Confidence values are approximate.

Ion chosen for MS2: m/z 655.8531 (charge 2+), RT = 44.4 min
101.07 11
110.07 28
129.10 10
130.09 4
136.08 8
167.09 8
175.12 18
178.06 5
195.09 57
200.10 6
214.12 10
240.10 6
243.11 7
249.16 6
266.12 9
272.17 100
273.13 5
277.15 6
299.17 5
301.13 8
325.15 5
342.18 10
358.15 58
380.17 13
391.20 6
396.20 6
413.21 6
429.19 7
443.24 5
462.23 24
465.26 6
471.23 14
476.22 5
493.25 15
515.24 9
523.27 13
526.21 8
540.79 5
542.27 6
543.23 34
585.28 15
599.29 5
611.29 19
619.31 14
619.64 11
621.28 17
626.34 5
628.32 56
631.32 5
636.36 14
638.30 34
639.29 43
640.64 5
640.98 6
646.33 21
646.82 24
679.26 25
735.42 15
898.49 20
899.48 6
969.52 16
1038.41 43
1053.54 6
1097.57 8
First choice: VNQAYVISTSTK - fairly confident, 90%
Modified residues: none; Elemental formula: C57H95N15O20; Precursor error: +2.9 ppm; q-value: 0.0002; Measured neutral mass: 1309.692 Da; Order taken from the database: V1-N2, S8-K12
Fragment annotation:
m/z 898.49: y8
m/z 969.52: y9
m/z 735.42: y7
m/z 636.36: y6
m/z 523.27: y5
m/z 101.07: imm. Q
m/z 214.12: b2
m/z 129.10: y1-H2O
m/z 342.18: b3
m/z 1097.57: y10
m/z 136.08: imm. Y
m/z 413.21: b4
m/z 325.15: b3-NH3
m/z 130.09: y1-NH3

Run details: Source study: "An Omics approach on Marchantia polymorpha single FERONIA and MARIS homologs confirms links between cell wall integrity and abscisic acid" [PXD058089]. The sample is from Marchantia polymorpha. Experimental condition: run type: fraction series; material: thallus with rhizoids; pooled conditions: Tak-1, Tak-2, Mpfer-1, Mpmri-1; extract: strong cation exchange fractionation; fraction: SCX fraction 8. Proteolytic enzyme: trypsin. Which instrument and fragmentation? Q Exactive Plus and HCD.